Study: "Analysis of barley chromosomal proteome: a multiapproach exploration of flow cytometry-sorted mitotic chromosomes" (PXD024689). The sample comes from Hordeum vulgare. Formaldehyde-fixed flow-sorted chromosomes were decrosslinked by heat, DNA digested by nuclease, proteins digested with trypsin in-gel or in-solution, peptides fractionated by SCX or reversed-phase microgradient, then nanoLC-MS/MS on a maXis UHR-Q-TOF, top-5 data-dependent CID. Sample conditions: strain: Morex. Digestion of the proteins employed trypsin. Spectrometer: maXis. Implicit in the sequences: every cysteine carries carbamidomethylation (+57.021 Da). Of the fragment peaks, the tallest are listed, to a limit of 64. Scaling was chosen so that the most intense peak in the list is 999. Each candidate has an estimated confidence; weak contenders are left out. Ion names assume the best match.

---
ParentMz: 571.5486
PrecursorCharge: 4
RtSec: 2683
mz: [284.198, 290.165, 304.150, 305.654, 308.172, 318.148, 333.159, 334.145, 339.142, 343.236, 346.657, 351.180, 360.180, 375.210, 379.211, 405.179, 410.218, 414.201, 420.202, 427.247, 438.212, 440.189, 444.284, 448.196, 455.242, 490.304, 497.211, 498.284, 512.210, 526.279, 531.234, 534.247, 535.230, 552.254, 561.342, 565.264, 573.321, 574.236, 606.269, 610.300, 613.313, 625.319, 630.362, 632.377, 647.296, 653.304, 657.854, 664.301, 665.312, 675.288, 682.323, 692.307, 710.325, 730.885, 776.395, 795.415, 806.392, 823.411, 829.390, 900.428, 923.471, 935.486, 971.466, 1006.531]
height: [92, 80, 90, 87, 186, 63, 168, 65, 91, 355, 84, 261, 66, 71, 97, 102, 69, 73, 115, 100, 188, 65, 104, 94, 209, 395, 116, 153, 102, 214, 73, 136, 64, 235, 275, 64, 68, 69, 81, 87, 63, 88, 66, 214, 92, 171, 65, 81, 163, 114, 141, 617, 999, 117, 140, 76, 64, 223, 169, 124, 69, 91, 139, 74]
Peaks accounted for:
internal-GIH	308.172
b6-H2O++	318.148
internal-HSN	339.142
y3	343.236
b7-H2O++	346.657
b3	351.180
internal-GIHA	379.211
internal-DAAF	405.179
a4	410.218
b4-H2O	420.202
b4	438.212
internal-HSNT	440.189
internal-FGIH	455.242
y4	490.304
b5-H2O	534.247
b5-NH3	535.230
b5	552.254
y5	561.342
y6	632.377
b6	653.304
b7	710.325
y14++	730.885
a8	795.415
b8	823.411
y9	935.486
y10	1006.531
Assignment: NVHSNTGIFGIHASTDAAFVPK (confident, 98%)
Elemental formula: C102H155N29O31
Monoisotopic mass: 2282.1444 Da
Backbone bonds with an ion: 12 of 21
From protein: Mitochondrial-processing peptidase subunit alpha (LOC123442902, A0A8I6WPR8)
Species: Hordeum vulgare
Neutral mass: 2282.165 Da